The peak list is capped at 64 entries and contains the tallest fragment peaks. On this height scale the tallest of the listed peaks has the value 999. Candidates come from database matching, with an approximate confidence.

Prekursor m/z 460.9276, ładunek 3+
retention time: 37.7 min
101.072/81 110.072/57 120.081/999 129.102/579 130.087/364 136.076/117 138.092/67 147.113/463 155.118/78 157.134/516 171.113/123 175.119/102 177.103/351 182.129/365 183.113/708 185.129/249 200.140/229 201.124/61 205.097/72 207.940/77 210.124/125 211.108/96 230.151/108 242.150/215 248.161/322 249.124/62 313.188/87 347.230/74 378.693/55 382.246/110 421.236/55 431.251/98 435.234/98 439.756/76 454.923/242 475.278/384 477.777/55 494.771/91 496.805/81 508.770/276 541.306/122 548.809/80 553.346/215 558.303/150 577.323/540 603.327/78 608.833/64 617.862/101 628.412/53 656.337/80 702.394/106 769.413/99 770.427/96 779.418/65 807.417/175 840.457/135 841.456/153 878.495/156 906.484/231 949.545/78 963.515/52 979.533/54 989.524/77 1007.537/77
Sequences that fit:
  QVGFADRLFVTK (0.99)
Modifications: none
Molecular formula: C64H101N17O17
Theoretical neutral mass: 1379.7561 Da
Mass error: +3.5 ppm
Share of listed intensity explained: 60%
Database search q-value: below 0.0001
Source protein: Cobalamin biosynthesis protein CobW (WJ33_17100, A0A103RT09)
Protein positions: 148-159
Neutral mass: 1379.761 Da
Stretches of unproven order: Q1-V2, R7-F9
Peak assignments: 147.11 y1, 248.16 y2, 347.23 y3, 382.25 y6++, 439.76 y7++, 949.55 y8, 475.28 y8++, 548.81 y9++, 577.32 y10++, 129.10 y1-H2O, 130.09 y1-NH3, 230.15 y2-H2O, 431.25 y7-NH3++, 210.12 b2-H2O, 211.11 b2-NH3, 378.69 b7-H2O++, 435.23 b8-H2O++, 508.77 b9-H2O++, 558.30 b10-H2O++, 608.83 b11-H2O++, 101.07 a1, 200.14 a2, 454.92 parent-H2O+++, 177.10 GF-CO internal, 183.11 VT-H2O internal, 201.12 VT internal, 205.10 GF internal, 120.08 F immonium

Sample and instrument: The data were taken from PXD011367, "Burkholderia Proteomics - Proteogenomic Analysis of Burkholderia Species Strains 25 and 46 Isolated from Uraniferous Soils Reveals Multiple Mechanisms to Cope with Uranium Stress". Taxonomy: Burkholderia sp. H5.7(2011). Cleaved with trypsin. Data were collected on Q Exactive.